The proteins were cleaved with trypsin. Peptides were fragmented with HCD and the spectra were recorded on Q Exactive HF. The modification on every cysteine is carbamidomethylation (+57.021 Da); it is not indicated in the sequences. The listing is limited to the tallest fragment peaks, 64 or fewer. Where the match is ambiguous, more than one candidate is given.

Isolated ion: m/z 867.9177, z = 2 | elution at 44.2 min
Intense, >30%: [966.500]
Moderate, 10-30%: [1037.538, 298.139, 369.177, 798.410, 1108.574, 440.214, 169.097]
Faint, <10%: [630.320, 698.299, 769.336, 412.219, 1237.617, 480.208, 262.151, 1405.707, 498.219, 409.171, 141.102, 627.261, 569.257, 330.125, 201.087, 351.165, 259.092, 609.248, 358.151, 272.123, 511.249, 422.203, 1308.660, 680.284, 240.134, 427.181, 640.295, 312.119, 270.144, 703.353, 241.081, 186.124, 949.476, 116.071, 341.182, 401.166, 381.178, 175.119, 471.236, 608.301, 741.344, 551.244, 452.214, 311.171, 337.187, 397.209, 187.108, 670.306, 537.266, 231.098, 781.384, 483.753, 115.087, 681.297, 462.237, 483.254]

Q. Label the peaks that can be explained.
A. 175.119 [y1 +R], 262.151 [y2 +S], 630.320 [y6], 798.410 [y8 +PA], 966.500 [y10 +PA], 483.753 [y10(2+)], 1037.538 [y11 +A], 1108.574 [y12 +A], 1237.617 [y13 +E], 1308.660 [y14 +A], 1405.707 [y15 +P], 703.353 [y15(2+)], 259.092 [b2 +EE], 427.181 [b4 +AP], 498.219 [b5 +A], 627.261 [b6 +E], 698.299 [b7 +A], 769.336 [b8 +A], 781.384 [y8-17], 949.476 [y10-17], 241.081 [b2-18], 312.119 [b3-18], 409.171 [b4-18], 480.208 [b5-18], 609.248 [b6-18], 680.284 [b7-18], 231.098 [a2], 670.306 [a7], 741.344 [a8], 141.102 [internal AP-28], 169.097 [internal AP], 201.087 [internal EA], 240.134 [internal APA], 272.123 [internal AEA], 298.139 [internal EAP], 311.171 [internal AAPA], 337.187 [internal APAP], 369.177 [internal EAPA], 440.214 [internal PAEAA], 537.266 [internal PAEAAP]

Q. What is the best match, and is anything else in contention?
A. EEAPAEAAPAPAPAAESR
Probability correct: 99%